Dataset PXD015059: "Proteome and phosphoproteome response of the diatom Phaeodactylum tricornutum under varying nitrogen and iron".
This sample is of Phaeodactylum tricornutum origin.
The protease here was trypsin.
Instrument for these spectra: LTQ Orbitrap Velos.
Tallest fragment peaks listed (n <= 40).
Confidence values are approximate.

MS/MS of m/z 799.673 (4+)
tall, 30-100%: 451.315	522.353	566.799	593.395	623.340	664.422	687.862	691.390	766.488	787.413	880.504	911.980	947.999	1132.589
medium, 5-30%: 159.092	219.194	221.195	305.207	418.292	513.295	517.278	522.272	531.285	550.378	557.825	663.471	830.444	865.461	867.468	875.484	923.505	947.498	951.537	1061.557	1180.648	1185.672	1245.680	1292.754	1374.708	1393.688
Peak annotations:
451.315  y1
522.353  y2
593.395  y3
664.422  y4
880.504  y6
951.537  y7
1180.648  y9
691.390  b4
875.484  b6
1061.557  b7
1132.589  b8
1245.680  b9
1374.708  b10
159.092  immonium W
Peptide candidates:
* [+304.2054]-EGSLPSWALEQAGVQSATQASEAAAK[+304.2054] (confidence 0.99)
Mods: an iTRAQ 8-plex tag on the N-terminus and an iTRAQ 8-plex tag on K26; Chemical formula: C124[13C]14H223N37[15N]2O47; Theoretical neutral mass: 3194.6669 Da; Bond coverage: 13 of 25; Organism: Phaeodactylum tricornutum; Order not fixed by the main ion series: E1-L4, P5-S6, Q11-A17, T18-Q19, S21-E22